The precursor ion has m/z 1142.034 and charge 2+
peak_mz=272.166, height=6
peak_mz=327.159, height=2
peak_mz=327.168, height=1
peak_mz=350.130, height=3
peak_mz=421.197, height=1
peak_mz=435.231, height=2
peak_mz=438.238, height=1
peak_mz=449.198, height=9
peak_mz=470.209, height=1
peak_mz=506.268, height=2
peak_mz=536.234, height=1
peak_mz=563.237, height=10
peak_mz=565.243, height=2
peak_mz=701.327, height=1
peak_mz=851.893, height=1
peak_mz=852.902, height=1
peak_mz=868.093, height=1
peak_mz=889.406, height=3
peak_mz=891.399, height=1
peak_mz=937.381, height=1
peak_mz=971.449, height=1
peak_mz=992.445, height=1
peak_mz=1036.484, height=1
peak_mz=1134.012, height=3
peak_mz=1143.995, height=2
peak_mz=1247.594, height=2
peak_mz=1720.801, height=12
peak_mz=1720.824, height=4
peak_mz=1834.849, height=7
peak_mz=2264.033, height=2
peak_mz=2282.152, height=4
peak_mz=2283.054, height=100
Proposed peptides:
* SDFVNPTQFGPTEDLEAYPR (highly likely)
PTMs: none | Elemental formula: C102H147N25O35 | Matched intensity: 79% | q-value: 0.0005
Annotation: 272.17 y2; 350.13 b3; 435.23 y3; 449.20 b4; 506.27 y4; 563.24 b5; 851.89 y15-18^2; 889.41 b8; 992.45 y8; 1036.48 b9; 1247.59 y11; 1720.82 y15; 1834.85 y16; 2283.05 prec

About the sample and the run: Enzyme: trypsin.